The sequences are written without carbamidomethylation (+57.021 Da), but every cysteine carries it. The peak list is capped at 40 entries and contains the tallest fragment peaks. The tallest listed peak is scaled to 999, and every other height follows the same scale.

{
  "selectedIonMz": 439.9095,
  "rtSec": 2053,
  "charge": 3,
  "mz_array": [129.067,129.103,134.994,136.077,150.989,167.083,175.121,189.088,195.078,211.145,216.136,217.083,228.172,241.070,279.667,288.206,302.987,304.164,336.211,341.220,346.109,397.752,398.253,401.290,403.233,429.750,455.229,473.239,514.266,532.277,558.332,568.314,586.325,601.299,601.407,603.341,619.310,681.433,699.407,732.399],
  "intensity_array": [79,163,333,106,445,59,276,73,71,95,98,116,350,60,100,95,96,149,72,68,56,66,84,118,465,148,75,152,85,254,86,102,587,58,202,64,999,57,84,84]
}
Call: RATEKISEDLR
Confidence: 90%
Alternatives: GASKEILSEVER (prob. 5%)
The fragments do not clearly separate these candidates.
Mods: none
Chemical formula: C54H96N18O20
Cleavages seen: 6 of 10
Measured neutral mass: 1316.707 Da
Order not fixed by the main ion series: R1-K5
Labelled peaks (top candidate): y1 at 175.121, int. SE-CO at 189.088, int. SE at 217.083, y2 at 288.206, y3 at 403.233, y4-H2O at 514.266, y4 at 532.277, y5-H2O at 601.299, y5 at 619.310, y6 at 732.399

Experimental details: In terms of species, the sample is from Homo sapiens. Digestion of the proteins employed trypsin. The technique used to fragment the peptides was HCD.